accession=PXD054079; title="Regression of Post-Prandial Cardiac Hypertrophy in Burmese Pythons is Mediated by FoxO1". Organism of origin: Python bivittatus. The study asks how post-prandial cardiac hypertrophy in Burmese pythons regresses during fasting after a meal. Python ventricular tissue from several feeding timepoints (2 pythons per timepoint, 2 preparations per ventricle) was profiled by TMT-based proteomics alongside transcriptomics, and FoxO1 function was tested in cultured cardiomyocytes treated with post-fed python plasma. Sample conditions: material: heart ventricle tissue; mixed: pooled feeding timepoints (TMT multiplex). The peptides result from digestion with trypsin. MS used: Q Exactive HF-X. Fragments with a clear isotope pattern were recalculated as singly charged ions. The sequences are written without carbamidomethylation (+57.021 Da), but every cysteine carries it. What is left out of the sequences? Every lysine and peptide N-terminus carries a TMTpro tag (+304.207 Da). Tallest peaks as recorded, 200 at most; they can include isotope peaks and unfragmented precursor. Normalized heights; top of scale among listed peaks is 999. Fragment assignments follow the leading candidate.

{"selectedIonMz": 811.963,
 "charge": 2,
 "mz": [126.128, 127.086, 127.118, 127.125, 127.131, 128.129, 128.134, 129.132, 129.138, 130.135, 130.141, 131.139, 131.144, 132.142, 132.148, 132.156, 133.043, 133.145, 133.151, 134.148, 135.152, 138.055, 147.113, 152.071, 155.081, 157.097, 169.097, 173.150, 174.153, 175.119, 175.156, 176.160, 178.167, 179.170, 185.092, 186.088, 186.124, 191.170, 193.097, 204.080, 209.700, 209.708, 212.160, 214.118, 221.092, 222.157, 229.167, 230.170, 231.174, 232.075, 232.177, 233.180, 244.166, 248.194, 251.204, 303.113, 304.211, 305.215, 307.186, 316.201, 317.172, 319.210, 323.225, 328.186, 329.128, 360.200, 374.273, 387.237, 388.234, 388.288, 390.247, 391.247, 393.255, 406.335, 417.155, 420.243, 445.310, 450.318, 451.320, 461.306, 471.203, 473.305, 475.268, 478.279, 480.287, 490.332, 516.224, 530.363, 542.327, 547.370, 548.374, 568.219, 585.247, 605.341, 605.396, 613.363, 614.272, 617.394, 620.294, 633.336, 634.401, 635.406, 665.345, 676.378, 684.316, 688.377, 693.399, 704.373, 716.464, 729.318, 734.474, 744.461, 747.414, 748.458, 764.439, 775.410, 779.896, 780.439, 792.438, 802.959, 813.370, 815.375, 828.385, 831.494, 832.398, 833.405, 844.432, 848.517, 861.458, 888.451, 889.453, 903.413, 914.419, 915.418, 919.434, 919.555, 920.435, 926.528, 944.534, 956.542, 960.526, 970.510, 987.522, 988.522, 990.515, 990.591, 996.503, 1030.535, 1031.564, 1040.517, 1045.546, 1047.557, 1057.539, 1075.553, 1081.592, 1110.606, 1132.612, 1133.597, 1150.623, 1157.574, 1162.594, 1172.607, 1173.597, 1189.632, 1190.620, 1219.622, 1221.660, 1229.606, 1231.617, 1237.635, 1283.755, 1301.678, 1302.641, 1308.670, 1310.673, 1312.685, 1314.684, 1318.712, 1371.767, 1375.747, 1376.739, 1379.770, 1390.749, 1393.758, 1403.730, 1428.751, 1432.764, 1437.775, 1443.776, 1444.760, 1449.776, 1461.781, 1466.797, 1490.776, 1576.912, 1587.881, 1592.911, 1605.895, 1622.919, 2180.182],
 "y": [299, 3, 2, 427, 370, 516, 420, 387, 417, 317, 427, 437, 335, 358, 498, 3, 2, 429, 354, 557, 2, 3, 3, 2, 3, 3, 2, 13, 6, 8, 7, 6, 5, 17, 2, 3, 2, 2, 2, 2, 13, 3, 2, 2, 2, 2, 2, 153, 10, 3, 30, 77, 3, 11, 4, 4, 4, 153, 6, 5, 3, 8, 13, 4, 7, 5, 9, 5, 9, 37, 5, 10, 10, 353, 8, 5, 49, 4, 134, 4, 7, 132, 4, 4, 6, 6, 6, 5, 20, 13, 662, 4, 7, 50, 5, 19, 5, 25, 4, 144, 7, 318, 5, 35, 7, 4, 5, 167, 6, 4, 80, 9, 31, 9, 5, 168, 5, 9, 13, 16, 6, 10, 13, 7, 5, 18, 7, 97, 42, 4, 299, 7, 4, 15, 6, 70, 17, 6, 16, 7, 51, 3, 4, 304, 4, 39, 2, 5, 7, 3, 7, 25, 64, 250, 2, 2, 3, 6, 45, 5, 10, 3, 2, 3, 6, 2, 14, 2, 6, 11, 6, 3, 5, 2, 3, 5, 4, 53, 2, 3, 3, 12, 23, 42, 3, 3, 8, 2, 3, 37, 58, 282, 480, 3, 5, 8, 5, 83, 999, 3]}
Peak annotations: 451.320 = y1+ | 548.374 = y2+ | 635.406 = y3+ | 734.474 = y4+ | 848.517 = y5+ | 919.555 = y6+ | 990.591 = y7+ | 1150.623 = y8+ | 1221.660 = y9+ | 473.305 = b2+ | 633.336 = b3+ | 704.373 = b4+ | 775.410 = b5+ | 889.453 = b6+ | 988.522 = b7+ | 1075.553 = b8+ | 1172.607 = b9+ | 530.363 = y2-H2O+ | 617.394 = y3-H2O+ | 716.464 = y4-H2O+ | 831.494 = y5-NH3+ | 1132.612 = y8-H2O+ | 1133.597 = y8-NH3+ | 970.510 = b7-H2O+ | 1057.539 = b8-H2O+ | 374.273 = a1+ | 445.310 = a2+ | 605.341 = a3+ | 676.378 = a4+ | 747.414 = a5+ | 861.458 = a6+ | 960.526 = a7+ | 1047.557 = a8+ | 802.959 = precursor-H2O++ | 1622.919 = precursor+ | 157.097 = internal SP-CO | 185.092 = internal SP | 186.088 = internal AN | 186.124 = internal NV-CO | 204.080 = internal AC-CO | 214.118 = internal NV | 232.075 = internal AC | 303.113 = internal ACA | 417.155 = internal CAAN | 133.043 = Imm-C(cam) | 305.215 = cleaved tag | 126.128 = reporter ion | 127.125 = reporter ion | 127.131 = reporter ion | 128.129 = reporter ion | 128.134 = reporter ion | 129.132 = reporter ion | 129.138 = reporter ion | 130.135 = reporter ion | 130.141 = reporter ion | 131.139 = reporter ion | 131.144 = reporter ion | 132.142 = reporter ion | 132.148 = reporter ion | 133.145 = reporter ion | 133.151 = reporter ion | 134.148 = reporter ion | 135.152 = reporter ion
Matches:
1) PACAANVSPK - 0.99
Modifications: only the fixed ones
Formula: C58[13C]14H121N15[15N]4O20S
Explained intensity: 82%
Backbone bonds with an ion: 9 of 9
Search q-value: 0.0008
Protein match: Adenylyl cyclase-associated protein (CAP1, A0A9F2QYB0)
Location: 305-314
Neutral mass: 1621.911 Da
Stretches of unproven order: none